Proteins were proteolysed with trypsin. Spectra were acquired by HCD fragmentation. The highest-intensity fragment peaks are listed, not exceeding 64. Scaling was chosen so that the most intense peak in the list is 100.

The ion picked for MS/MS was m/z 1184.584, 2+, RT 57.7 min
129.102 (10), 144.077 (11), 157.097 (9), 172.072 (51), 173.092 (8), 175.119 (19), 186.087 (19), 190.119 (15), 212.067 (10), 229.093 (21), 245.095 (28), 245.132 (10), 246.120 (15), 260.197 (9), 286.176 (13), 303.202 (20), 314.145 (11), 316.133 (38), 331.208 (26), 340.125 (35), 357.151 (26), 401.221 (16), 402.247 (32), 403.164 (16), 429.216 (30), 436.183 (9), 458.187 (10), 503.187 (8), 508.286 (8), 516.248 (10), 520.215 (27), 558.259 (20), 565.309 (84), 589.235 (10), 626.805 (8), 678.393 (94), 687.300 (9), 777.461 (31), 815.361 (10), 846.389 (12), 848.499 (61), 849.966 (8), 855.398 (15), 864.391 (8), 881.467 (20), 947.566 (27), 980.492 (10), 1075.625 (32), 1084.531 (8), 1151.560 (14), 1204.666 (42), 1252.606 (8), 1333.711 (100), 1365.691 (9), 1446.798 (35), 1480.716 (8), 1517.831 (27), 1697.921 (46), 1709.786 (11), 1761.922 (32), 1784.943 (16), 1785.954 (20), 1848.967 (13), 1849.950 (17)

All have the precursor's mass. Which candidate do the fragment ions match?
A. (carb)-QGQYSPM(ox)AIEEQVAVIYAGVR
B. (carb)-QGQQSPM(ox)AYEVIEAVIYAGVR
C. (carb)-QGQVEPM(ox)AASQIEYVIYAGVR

A, which is (carb)-QGQYSPM(ox)AIEEQVAVIYAGVR.

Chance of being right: 0.85
Ion assignments: y12 at 1333.71 | y6 at 678.39 | y5 at 565.31 | y8 at 848.50 | b1 at 172.07 | y16-CH4SO at 1697.92 | y11 at 1204.67 | int. PM(ox)A at 316.13 | b3-NH3 at 340.13 | y13 at 1446.80 | y10 at 1075.63 | y16 at 1761.92 | y4 at 402.25 | y7 at 777.46 | int. PM(ox)AI at 429.22 | int. PM(ox) at 245.10 | y14 at 1517.83 | y9 at 947.57 | b4 at 520.22 | b3 at 357.15 | y3 at 331.21 | b2 at 229.09 | y17-CH4SO 13C at 1785.95 | y16++ at 881.47 | int. PM(ox)AIE at 558.26 | y1 at 175.12 | int. GQ at 186.09 | int. SPM(ox)A at 403.16 | y17-CH4SO at 1784.94 | y17 at 1848.97 | a1 at 144.08 | b5-H2O at 589.24 | int. GV-CO at 129.10 | b2-NH3 at 212.07 | int. GQYS at 436.18 | int. GV at 157.10 | int. PM(ox)AIEE at 687.30 | b4-NH3 at 503.19